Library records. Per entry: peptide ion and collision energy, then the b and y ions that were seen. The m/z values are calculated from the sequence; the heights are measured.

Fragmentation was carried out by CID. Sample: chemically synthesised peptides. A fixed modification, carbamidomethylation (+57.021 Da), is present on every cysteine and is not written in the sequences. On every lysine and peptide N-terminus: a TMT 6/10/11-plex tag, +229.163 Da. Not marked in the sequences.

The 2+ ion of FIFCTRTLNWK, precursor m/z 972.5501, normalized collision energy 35
376.276[100] <y1>
377.239[60] <b1>
445.768[7] <y5(2+)>
490.323[47] <b2>
523.819[2] <y6(2+)>
527.789[9] <b6(2+)>
562.355[40] <y2>
574.343[11] <y7(2+)>
634.855[9] <b8(2+)>
637.391[29] <b3>
654.358[9] <y8(2+)>
676.398[38] <y3>
691.876[16] <b9(2+)>
727.892[18] <y9(2+)>
784.434[62] <y10(2+)>
789.482[38] <y4>
797.422[22] <b4>
890.530[31] <y5>
898.469[27] <b5>
1046.631[20] <y6>
1054.571[20] <b6>
1147.678[22] <y7>
1155.618[9] <b7>
1268.702[29] <b8>
1307.709[42] <y8>
1382.745[56] <b9>
1454.778[67] <y9>
1567.862[60] <y10>
1568.824[62] <b10>

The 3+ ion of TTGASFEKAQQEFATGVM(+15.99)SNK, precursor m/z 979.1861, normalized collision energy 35
331.218[3] <b1>
376.276[16] <y1>
432.266[4] <b2>
489.287[7] <b3>
490.319[10] <y2>
491.265[3] <y7(2+)>
526.784[1] <y8(2+)>
560.324[12] <b4>
577.351[24] <y3>
600.318[1] <y9(2+)>
640.866[20] <b8(2+)>
647.356[7] <b5>
664.840[2] <y10(2+)>
676.385[22] <b9(2+)>
724.386[21] <y4>
728.869[3] <y11(2+)>
740.414[40] <b10(2+)>
792.898[3] <y12(2+)>
794.425[4] <b6>
804.443[29] <b11(2+)>
823.455[7] <y5>
868.965[100] <b12(2+)>
880.476[30] <y6>
923.467[13] <b7>
942.499[64] <b13(2+)>
1007.046[21] <y14(2+)>
1028.541[38] <b15(2+)>
1052.561[16] <y8>
1057.052[38] <b16(2+)>
1071.567[3] <y15(2+)>
1106.586[55] <b17(2+)>
1145.101[6] <y16(2+)>
1180.104[16] <b18(2+)>
1188.617[8] <y17(2+)>
1199.629[17] <y9>
1223.620[6] <b19(2+)>
1224.136[13] <y18(2+)>
1252.646[6] <y19(2+)>
1280.725[25] <b8>
1303.170[15] <y20(2+)>
1328.672[9] <y10>
1351.762[8] <b9>
1456.730[4] <y11>
1479.821[4] <b10>
1584.789[2] <y12>
1607.879[1] <b11>
1655.826[2] <y13>
1736.922[2] <b12>

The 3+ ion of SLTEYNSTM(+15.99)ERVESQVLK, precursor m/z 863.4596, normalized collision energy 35
376.276[50] <y1>
489.360[50] <y2>
588.428[50] <y3>
594.369[50] <y8(2+)>
660.377[50] <b4>
803.519[100] <y5>
932.561[50] <y6>

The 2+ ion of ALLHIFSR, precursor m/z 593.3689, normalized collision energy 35
175.119[8] <y1>
262.151[5] <y2>
301.207[38] <b1>
330.185[3] <y5(2+)>
332.721[100] <b4(2+)>
386.727[11] <y6(2+)>
389.263[50] <b5(2+)>
409.219[13] <y3>
414.291[41] <b2>
443.269[3] <y7(2+)>
462.797[21] <b6(2+)>
506.313[15] <b7(2+)>
522.303[19] <y4>
527.375[83] <b3>
659.362[44] <y5>
664.434[73] <b4>
772.446[50] <y6>
777.518[38] <b5>
885.531[49] <y7>
924.587[18] <b6>
1011.619[17] <b7>

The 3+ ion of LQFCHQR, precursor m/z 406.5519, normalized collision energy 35
175.119[18] <y1>
220.622[17] <y3(2+)>
300.637[14] <y4(2+)>
303.178[47] <y2>
343.254[17] <b1>
374.171[16] <y5(2+)>
438.201[12] <y6(2+)>
440.236[100] <y3>
458.239[14] <b5(2+)>
471.313[93] <b2>
522.268[23] <b6(2+)>
600.267[36] <y4>
618.381[49] <b3>
747.336[9] <y5>
778.412[19] <b4>
915.471[1] <b5>

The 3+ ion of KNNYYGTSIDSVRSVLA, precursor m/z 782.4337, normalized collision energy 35
294.218[2] <b1(2+)>
351.239[5] <b2(2+)>
408.261[19] <b3(2+)>
480.280[1] <y9(2+)>
489.792[27] <b4(2+)>
545.341[7] <y5>
571.324[38] <b5(2+)>
587.428[8] <b1>
599.835[19] <b6(2+)>
602.830[2] <y12(2+)>
644.409[10] <y6>
650.359[34] <b7(2+)>
684.362[17] <y13(2+)>
693.875[36] <b8(2+)>
701.471[7] <b2>
731.441[67] <y7>
750.417[23] <b9(2+)>
807.930[100] <b10(2+)>
815.514[6] <b3>
822.915[1] <y15(2+)>
846.468[23] <y8>
851.446[13] <b11(2+)>
879.936[1] <y16(2+)>
900.980[7] <b12(2+)>
959.552[14] <y9>
978.577[9] <b4>
1022.547[5] <b14(2+)>
1046.584[19] <y10>
1072.081[15] <b15(2+)>
1128.623[2] <b16(2+)>
1141.641[3] <b5>
1147.632[7] <y11>
1198.662[3] <b6>
1204.653[26] <y12>
1367.717[12] <y13>
1530.780[2] <y14>
1758.866[1] <y16>

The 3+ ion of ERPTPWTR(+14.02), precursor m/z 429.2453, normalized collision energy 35
189.135[23] <y1>
258.161[50] <b2(2+)>
287.161[35] <y4(2+)>
290.182[9] <y2>
306.687[2] <b3(2+)>
337.685[1] <y5(2+)>
357.211[10] <b4(2+)>
359.213[16] <b1>
386.211[6] <y6(2+)>
405.737[3] <b5(2+)>
464.262[14] <y7(2+)>
476.262[27] <y3>
498.777[49] <b6(2+)>
515.314[8] <b2>
549.301[53] <b7(2+)>
573.314[100] <y4>
674.362[6] <y5>
771.415[38] <y6>

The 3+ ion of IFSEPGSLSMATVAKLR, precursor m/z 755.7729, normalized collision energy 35
288.203[2] <y2>
343.254[17] <b1>
358.753[5] <y4(2+)>
408.287[2] <y5(2+)>
458.811[5] <y6(2+)>
490.323[15] <b2>
494.329[5] <y7(2+)>
559.849[6] <y8(2+)>
577.355[10] <b3>
603.366[14] <y9(2+)>
645.461[10] <y3>
659.908[6] <y10(2+)>
703.424[6] <y11(2+)>
706.397[72] <b4>
716.498[27] <y4>
731.934[9] <y12(2+)>
780.461[100] <y13(2+)>
803.450[7] <b5>
815.566[14] <y5>
844.982[6] <y14(2+)>
860.472[9] <b6>
888.498[22] <y15(2+)>
916.614[23] <y6>
947.504[15] <b7>
962.032[59] <y16(2+)>
987.651[21] <y7>
989.558[19] <b15(2+)>
1046.100[14] <b16(2+)>
1060.588[7] <b8>
1118.692[7] <y8>
1147.620[5] <b9>
1205.724[10] <y9>
1318.808[2] <y10>
1405.840[2] <y11>
1559.914[4] <y13>

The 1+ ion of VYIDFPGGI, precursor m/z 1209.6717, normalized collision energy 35
490.266[1] <y5>
492.302[10] <b2>
605.386[11] <b3>
720.413[100] <b4>
867.481[79] <b5>
881.440[2] <y8>
964.534[5] <b6>
1021.556[5] <b7>
1078.577[11] <b8>

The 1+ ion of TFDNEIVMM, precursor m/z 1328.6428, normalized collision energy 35
478.286[2] <b2>
593.313[30] <b3>
707.356[8] <b4>
836.399[51] <b5>
949.483[73] <b6>
1048.551[100] <b7>
1179.592[61] <b8>

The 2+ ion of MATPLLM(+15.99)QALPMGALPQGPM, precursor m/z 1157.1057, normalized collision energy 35
432.191[2] <y4>
529.244[38] <y5>
533.295[3] <b3>
642.328[8] <y6>
743.432[2] <b5>
770.387[4] <y8>
856.516[3] <b6>
998.480[100] <y10>
1003.552[3] <b7>
1111.564[7] <y11>
1131.610[2] <b8>
1182.601[3] <y12>
1202.647[8] <b9>
1310.660[2] <y13>
1315.732[98] <b10>
1457.695[2] <y14>
1543.825[5] <b12>
1570.779[1] <y15>
1600.846[1] <b13>
1671.883[7] <b14>
1780.916[2] <y17>
1784.967[40] <b15>

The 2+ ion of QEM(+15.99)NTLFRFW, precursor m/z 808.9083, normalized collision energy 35
352.166[12] <y2>
358.229[21] <b1>
384.713[3] <y5(2+)>
487.271[46] <b2>
492.259[6] <y7(2+)>
508.267[16] <y3>
565.776[2] <y8(2+)>
630.298[10] <y9(2+)>
633.329[88] <b8(2+)>
655.335[19] <y4>
706.863[51] <b9(2+)>
748.350[13] <b4>
768.419[100] <y5>
849.397[10] <b5>
869.467[11] <y6>
962.481[25] <b6>
983.510[14] <y7>
1109.550[19] <b7>
1130.545[19] <y8>
1259.588[14] <y9>
1265.651[2] <b8>

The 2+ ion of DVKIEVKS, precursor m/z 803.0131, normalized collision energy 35
345.197[9] <b1>
346.213[1] <y4(2+)>
444.266[2] <b2>
457.807[3] <b4(2+)>
463.308[7] <y2>
522.329[4] <b5(2+)>
562.376[12] <y3>
571.863[4] <b6(2+)>
581.384[4] <y6(2+)>
630.918[100] <y7(2+)>
691.419[10] <y4>
750.492[49] <b7(2+)>
914.608[8] <b4>
1043.650[16] <b5>
1142.719[8] <b6>
1161.761[5] <y6>
1260.829[7] <y7>